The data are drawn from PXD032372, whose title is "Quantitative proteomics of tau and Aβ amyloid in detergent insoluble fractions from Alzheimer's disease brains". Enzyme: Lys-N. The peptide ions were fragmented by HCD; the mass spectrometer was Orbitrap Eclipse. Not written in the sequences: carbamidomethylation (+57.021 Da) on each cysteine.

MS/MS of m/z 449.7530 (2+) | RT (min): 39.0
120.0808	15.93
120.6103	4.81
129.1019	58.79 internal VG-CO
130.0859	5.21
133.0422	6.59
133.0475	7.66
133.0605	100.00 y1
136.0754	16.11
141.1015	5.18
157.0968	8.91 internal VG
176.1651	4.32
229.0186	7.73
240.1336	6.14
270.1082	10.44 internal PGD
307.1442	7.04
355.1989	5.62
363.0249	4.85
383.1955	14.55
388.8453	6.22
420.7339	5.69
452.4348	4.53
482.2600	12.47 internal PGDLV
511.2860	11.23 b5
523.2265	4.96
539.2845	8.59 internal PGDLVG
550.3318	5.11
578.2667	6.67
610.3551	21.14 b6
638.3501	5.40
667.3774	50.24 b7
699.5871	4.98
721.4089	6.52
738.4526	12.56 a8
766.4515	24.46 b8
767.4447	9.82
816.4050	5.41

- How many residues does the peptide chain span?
  Residue count: 9.

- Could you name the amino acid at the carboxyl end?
  Asparagine (N)

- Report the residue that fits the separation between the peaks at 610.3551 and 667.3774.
  The residue mass of glycine (G) is 57.0215, which matches the gap of 57.0223.

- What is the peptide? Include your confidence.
  KPGDLVGVN 99%